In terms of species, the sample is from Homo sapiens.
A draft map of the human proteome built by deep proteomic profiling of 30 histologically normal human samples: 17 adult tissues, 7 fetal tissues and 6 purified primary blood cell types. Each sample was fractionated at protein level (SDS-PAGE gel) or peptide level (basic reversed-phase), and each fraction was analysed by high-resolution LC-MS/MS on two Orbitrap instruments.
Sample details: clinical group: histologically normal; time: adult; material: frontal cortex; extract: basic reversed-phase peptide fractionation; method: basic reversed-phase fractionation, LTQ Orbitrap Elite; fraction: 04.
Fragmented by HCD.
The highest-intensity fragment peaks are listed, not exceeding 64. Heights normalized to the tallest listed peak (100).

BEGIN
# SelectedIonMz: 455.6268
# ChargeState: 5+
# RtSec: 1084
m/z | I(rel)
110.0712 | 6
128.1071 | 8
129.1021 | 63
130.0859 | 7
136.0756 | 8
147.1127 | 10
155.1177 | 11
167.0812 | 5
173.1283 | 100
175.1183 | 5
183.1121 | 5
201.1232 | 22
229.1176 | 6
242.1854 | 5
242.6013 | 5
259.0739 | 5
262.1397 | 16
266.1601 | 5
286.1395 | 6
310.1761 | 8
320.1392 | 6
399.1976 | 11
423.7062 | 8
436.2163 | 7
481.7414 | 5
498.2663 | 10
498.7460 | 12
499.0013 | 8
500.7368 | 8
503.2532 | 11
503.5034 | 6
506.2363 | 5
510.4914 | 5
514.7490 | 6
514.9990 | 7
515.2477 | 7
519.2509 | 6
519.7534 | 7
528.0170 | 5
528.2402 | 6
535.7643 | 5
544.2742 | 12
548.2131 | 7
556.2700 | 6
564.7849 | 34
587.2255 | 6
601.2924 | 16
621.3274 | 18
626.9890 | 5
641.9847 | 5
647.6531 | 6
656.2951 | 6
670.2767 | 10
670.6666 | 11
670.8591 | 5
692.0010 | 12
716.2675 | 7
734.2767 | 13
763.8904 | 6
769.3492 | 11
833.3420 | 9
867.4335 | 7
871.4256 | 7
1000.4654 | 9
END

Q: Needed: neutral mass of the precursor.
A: The calculation (m/z − 1.00728) × 5 returns 2273.098 Da.

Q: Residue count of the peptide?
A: Length: 19 residues.

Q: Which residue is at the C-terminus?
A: Aspartate, written D.

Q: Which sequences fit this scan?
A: TVEM[Oxidation]RDGEVIKESKQEHKD
Confidence in the match: very high
Lower-ranked matches: none found

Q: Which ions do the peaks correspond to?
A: {"173.1283": "a2", "564.7849": "y9++", "201.1232": "b2", "621.3274": "y10++", "262.1397": "y2", "692.0010": "y17+++", "399.1976": "y3", "1000.4654": "y8", "500.7368": "y8++", "436.2163": "y7++", "548.2131": "int EM[Oxidation]RD", "871.4256": "y7", "656.2951": "y5", "320.1392": "y5-NH3++", "286.1395": "int GEV", "110.0712": "imm(H)", "528.2402": "y4", "556.2700": "y9-NH3++", "763.8904": "y13++", "229.1176": "int VE", "242.1854": "int IK", "183.1121": "b2-H2O", "670.8591": "y11++", "266.1601": "int HK"}

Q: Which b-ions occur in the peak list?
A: b2.

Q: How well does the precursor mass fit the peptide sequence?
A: The computed m/z is 455.6264; the error is therefore +0.8 ppm.